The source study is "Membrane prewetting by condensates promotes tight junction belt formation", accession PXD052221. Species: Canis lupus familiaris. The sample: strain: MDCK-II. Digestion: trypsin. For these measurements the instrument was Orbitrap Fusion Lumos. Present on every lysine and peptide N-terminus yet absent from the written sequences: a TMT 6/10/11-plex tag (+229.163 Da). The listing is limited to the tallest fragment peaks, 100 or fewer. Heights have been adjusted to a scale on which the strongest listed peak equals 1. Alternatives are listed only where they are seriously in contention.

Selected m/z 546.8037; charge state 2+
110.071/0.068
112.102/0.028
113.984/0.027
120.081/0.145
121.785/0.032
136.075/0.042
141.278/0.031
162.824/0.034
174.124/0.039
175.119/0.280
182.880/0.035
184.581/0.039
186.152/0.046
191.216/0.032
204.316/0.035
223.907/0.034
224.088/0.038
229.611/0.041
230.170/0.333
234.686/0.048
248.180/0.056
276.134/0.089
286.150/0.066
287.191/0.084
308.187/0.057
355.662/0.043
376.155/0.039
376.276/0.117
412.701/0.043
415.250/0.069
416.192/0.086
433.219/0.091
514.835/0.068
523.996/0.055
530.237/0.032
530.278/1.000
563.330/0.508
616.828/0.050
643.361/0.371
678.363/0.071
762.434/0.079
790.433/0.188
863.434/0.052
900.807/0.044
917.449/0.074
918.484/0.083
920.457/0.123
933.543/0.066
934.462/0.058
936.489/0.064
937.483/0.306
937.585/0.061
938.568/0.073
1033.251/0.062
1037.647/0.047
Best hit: GQDIFQR
Certainty: 99%
Mods: only the fixed ones
Elemental formula: C45[13C]4H78N13[15N]O14
Monoisotopic mass: 1091.5926 Da
Mass error: +0.2 ppm
Matched intensity: 60%
Cleavages seen: 6 of 6
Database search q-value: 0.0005
Taxon: Canis lupus
Order taken from the database: none
Peak labels:
175.12: y1
563.33: y4
678.36: y5
287.19: b1
415.25: b2
530.28: b3
643.36: b4
790.43: b5
918.48: b6
286.15: y2-NH3
433.22: y3-NH3
762.43: a5
276.13: int(FQ)
120.08: imm F
230.17: tag ion